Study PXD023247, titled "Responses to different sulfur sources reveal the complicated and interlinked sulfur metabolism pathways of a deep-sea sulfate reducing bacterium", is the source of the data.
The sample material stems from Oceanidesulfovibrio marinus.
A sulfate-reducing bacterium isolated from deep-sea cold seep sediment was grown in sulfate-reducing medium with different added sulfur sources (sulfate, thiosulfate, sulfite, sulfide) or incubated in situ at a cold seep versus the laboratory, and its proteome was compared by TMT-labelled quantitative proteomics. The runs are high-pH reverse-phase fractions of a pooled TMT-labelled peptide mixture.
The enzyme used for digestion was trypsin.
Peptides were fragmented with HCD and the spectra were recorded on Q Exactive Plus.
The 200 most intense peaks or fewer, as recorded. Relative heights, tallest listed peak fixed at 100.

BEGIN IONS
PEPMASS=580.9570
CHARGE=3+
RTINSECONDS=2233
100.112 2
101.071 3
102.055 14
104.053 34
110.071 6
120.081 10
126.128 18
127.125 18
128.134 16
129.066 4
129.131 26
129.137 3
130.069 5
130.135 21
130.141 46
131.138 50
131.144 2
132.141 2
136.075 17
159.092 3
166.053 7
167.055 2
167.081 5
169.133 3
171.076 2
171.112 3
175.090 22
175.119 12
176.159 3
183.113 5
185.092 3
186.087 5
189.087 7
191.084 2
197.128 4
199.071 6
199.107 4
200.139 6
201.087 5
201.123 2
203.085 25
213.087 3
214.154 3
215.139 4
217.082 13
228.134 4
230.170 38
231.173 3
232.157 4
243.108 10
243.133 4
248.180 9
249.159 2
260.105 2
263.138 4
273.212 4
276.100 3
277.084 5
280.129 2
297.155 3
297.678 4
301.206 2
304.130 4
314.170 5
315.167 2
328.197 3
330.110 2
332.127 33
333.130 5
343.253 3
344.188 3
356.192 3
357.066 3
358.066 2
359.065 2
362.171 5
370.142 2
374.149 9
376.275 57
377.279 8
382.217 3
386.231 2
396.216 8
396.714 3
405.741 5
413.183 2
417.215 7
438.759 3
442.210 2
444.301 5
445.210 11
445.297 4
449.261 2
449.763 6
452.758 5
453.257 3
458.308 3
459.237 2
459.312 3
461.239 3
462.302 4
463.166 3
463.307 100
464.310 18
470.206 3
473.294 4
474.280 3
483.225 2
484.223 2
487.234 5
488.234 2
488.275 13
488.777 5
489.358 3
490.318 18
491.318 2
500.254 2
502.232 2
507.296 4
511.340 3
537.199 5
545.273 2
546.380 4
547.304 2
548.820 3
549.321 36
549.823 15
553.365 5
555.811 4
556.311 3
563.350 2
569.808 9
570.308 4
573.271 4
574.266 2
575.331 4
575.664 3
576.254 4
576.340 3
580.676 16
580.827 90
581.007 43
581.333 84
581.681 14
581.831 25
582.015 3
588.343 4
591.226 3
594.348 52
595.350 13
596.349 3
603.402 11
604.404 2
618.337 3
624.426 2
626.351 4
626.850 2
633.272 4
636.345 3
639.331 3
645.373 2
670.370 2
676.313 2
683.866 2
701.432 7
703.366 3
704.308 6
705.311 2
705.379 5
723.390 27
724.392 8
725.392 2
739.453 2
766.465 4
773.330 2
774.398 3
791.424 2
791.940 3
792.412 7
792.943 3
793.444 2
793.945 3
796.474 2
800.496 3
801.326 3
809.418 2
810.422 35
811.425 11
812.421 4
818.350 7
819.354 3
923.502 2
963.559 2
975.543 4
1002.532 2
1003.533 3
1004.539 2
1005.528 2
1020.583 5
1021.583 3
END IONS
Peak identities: 376.275: y1 +K[TMT6plex], 463.307: y2 +S, 232.157: y2^2+, 594.348: y3 +M, 297.678: y3^2+, 723.390: y4 +E, 810.422: y5 +S, 923.502: y6 +I, 203.085: b2 +MA, 332.127: b3 +E, 445.210: b4 +I, 576.254: b5 +M, 633.272: b6 +G, 704.308: b7 +A, 818.350: b8 +N, 445.297: y2-18, 576.340: y3-18, 705.379: y4-18, 792.412: y5-18, 801.326: b8-17, 175.090: a2, 304.130: a3, 417.215: a4, 676.313: a7, 101.071: int GA-28, 129.066: int GA, 183.113: int IS-18, 186.087: int AN, 189.087: int SE-28, 199.071: int SE-18, 200.139: int NI-28, 201.087: int AE, 201.123: int IS, 215.139: int EI-28, 217.082: int SE, 228.134: int NI, 243.108: int GAN, 243.133: int EI, 260.105: int MGA, 297.155: int NIS-18, 314.170: int AEI, 315.167: int NIS, 356.192: int GANI, 374.149: int MGAN, 102.055: imm E, 104.053: imm M, 230.170: whole tag, 126.128: reporter ion, 127.125: reporter ion, 128.134: reporter ion, 129.131: reporter ion, 129.137: reporter ion, 130.135: reporter ion, 130.141: reporter ion, 131.138: reporter ion, 131.144: reporter ion, 132.141: reporter ion isotope, 231.173: whole tag isotope, 333.130: b3 isotope, 377.279: y1 isotope, 464.310: y2 isotope, 595.350: y3 isotope, 596.349: y3 2nd isotope, 705.311: b7 isotope, 724.392: y4 isotope, 725.392: y4 2nd isotope, 811.425: y5 isotope, 812.421: y5 2nd isotope, 819.354: b8 isotope
What it could be:
  MAEIMGANISEMSK[TMT6plex], probability 0.99
Mods: a TMT 6/10/11-plex tag on K14 | Chemical formula: C69[13C]4H126N17[15N]O24S3 | Calculated mass: 1739.8459 Da | Error: +1.9 ppm | Share of listed intensity explained: 54% | Backbone bonds with an ion: 12 of 13 | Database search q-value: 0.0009 | Species: Oceanidesulfovibrio marinus